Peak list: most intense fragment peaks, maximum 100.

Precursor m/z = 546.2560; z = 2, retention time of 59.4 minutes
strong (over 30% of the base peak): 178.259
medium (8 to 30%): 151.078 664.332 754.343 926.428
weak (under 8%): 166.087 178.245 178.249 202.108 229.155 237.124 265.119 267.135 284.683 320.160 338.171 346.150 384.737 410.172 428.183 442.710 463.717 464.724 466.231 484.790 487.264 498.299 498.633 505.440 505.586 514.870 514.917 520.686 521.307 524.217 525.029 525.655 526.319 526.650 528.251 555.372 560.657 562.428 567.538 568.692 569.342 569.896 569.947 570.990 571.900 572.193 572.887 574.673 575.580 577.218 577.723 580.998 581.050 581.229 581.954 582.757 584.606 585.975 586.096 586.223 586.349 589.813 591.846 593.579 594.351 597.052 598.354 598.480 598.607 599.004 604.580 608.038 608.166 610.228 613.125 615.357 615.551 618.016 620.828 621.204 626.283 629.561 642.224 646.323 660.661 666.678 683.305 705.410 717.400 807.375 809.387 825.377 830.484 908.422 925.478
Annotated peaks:
166.087,y1
237.124,a2
265.119,b2
267.135,y2
320.160,y3-H2O
338.171,y3
410.172,b3-H2O
428.183,b3
466.231,y5
626.283,b5
646.323,y7-H2O
664.332,y7
683.305,b6
754.343,b7
807.375,b8-H2O
809.387,y8-H2O
825.377,b8
908.422,b9-H2O
926.428,b9
First choice: YTYPTGAATF (confidence 0.99)
Modified residues: none
Formula: C52H70N10O16
Precursor mass error: +0.3 ppm
Intensity explained: 24%
Bonds covered: 7 of 9
Measured neutral mass: 1090.497 Da
Order taken from the database: Y1-T2, P4-T5

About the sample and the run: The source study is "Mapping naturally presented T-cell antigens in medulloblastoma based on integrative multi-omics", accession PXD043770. Source organism: Homo sapiens. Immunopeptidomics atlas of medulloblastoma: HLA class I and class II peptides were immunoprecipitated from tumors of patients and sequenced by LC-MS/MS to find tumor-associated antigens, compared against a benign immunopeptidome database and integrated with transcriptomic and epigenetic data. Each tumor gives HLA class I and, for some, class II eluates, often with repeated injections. Conditions of this sample: material: brain tumor tissue; clinical group: medulloblastoma; extract: HLA class I immunoprecipitation (W6/32). A protease was not used on the sample before the peptides were measured. Instrument: Orbitrap Fusion Lumos; fragmentation: CID.